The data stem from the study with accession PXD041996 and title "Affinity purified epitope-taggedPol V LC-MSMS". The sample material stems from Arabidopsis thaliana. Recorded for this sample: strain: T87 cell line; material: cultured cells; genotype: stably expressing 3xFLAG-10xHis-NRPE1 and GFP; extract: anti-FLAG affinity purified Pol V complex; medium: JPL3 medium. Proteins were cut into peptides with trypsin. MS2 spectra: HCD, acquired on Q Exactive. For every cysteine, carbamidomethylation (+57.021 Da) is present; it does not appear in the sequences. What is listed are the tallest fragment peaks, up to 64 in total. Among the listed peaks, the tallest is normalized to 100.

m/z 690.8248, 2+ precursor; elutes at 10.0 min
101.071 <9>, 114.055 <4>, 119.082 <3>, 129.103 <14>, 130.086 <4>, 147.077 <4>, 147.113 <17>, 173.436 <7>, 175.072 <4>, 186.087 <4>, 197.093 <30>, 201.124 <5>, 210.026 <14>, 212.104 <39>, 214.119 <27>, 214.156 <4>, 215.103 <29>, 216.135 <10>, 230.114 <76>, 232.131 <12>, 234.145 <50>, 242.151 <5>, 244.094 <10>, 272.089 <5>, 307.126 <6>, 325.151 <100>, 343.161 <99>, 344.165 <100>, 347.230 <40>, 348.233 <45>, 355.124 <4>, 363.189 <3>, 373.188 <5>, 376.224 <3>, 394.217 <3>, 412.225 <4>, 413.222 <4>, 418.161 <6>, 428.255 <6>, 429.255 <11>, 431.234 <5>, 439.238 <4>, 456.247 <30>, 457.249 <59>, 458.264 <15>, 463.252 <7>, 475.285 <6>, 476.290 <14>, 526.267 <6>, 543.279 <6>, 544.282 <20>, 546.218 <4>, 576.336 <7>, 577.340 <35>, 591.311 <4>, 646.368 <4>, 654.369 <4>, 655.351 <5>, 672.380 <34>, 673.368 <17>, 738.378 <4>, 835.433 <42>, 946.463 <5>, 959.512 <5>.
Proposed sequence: SSDQQPFQSSAAK
Confidence: 0.90
PTMs: none
Molecular formula: C57H89N17O23
Precursor mass error: +2.4 ppm
Explained intensity: 12%
Cleavage: one end was not made by the enzyme
Residues whose order the peaks leave open: D3-Q4, S10-A12
Peak assignments:
y1: 147.113
y4: 376.224
y5: 463.252
y6: 591.311
y7: 738.378
y8: 835.433
b2: 175.072
b4: 418.161
b5: 546.218
y1-H2O: 129.103
y1-NH3: 130.086
y2-NH3: 201.124
y9-NH3: 946.463
b3-H2O: 272.089
a2: 147.077
imm. Q: 101.071